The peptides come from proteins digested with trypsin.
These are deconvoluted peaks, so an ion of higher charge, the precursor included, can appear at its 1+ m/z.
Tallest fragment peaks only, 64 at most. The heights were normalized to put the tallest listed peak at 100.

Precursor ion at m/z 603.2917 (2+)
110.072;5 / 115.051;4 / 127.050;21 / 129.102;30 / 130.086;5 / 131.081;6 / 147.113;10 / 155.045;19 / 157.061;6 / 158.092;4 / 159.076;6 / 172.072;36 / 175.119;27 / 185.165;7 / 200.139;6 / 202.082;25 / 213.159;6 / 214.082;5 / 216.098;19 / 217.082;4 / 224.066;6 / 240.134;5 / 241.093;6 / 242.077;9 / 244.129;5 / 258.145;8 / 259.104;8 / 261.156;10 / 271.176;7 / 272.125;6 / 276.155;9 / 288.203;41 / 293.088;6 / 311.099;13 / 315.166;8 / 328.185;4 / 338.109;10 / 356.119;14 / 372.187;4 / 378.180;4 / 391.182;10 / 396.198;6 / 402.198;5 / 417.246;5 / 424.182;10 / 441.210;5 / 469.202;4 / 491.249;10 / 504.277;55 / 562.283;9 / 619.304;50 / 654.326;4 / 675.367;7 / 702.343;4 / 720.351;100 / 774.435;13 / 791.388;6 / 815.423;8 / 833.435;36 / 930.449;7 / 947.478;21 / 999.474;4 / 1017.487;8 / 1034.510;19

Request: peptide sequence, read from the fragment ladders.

Since the precursor at m/z 603.2917 has charge 2+, its neutral mass is 1204.569 Da.

y series, read from the C-terminus, starting from water plus a proton (19.018):
y1 175.119: +156.101 = R
y2 288.203: +113.084 = L/I
y3 417.246: +129.043 = E
y4 504.277: +87.031 = S
y5 619.304: +115.027 = D
y6 720.351: +101.047 = T
y7 833.435: +113.084 = L/I
y8 947.478: +114.043 = N
y9 1034.510: +87.032 = S
Spacing between the final y ion and MH+: 171.07 = tentatively G + N, order unknown

b series from the N-terminal end, starting value H+ (1.007):
b2 172.072: +171.065 = tentatively G + N, order unknown
b3 259.104: +87.032 = S

The steps fix {171.065}SNLTDSELR, where a mass stands for residues that they leave open. Each L may be isoleucine.

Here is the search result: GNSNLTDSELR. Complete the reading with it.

171.065 Da is GN, whose residues add up to 171.064.
Peptide mass: 1204.568 Da (calculated).

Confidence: 0.99
Peak annotations:
ion	m/z
y1	175.119
y2	288.203
y3	417.246
y4	504.277
y5	619.304
y6	720.351
y7	833.435
y8	947.478
y9	1034.510
b2	172.072
b3	259.104
y1-NH3	158.092
y2-NH3	271.176
y6-H2O	702.343
y7-H2O	815.423
y8-NH3	930.449
y9-NH3	1017.487
b2-NH3	155.045
b3-H2O	241.093
b3-NH3	242.077
b4-NH3	356.119
b5-NH3	469.202
NS internal	202.082
TD internal	217.082
SNL internal	315.166